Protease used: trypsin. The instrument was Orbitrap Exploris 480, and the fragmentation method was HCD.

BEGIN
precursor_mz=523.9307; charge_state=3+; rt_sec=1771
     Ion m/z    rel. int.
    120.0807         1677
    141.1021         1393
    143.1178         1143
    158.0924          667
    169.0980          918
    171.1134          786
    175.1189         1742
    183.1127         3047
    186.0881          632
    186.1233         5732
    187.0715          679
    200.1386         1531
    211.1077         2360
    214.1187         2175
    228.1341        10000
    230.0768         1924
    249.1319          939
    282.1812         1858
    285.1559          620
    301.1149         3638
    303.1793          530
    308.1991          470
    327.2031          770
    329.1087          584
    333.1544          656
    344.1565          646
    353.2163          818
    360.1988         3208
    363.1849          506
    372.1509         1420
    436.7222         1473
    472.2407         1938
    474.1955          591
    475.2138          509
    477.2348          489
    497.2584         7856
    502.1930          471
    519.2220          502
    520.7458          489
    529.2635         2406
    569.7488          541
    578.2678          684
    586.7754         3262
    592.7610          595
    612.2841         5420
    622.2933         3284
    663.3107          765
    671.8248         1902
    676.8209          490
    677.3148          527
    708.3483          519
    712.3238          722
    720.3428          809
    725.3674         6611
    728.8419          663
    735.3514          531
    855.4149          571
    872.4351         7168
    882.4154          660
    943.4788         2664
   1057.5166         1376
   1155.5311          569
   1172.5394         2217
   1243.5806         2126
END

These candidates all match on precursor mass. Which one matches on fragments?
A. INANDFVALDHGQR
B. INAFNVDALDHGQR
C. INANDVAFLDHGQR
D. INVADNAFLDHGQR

D, which is INVADNAFLDHGQR. Compare the matched b and y ions: 11 for A, 11 for B, 15 for C and 22 for D.

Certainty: confident, 99%
What each peak is: 120.0807 immonium F | 143.1178 int VA-CO | 158.0924 y1-NH3 | 171.1134 int VA | 175.1189 y1 | 186.0881 int NA | 186.1233 int NV-CO | 187.0715 int AD | 200.1386 a2 | 211.1077 b2-NH3 | 214.1187 int NV | 228.1341 b2 | 230.0768 int DN | 249.1319 y4(2+) | 285.1559 int NVA | 301.1149 int ADN | 303.1793 y2 | 327.2031 b3 | 333.1544 int NAF | 360.1988 y3 | 363.1849 y6(2+) | 372.1509 int ADNA | 436.7222 y7(2+) | 472.2407 y8(2+) | 497.2584 y4 | 520.7458 y9-NH3(2+) | 529.2635 y9(2+) | 578.2678 y10-NH3(2+) | 586.7754 y10(2+) | 612.2841 y5 | 622.2933 y11(2+) | 663.3107 y12-NH3(2+) | 671.8248 y12(2+) | 708.3483 y6-NH3 | 720.3428 y13-NH3(2+) | 725.3674 y6 | 728.8419 y13(2+) | 855.4149 y7-NH3 | 872.4351 y7 | 943.4788 y8 | 1057.5166 y9 | 1172.5394 y10 | 1243.5806 y11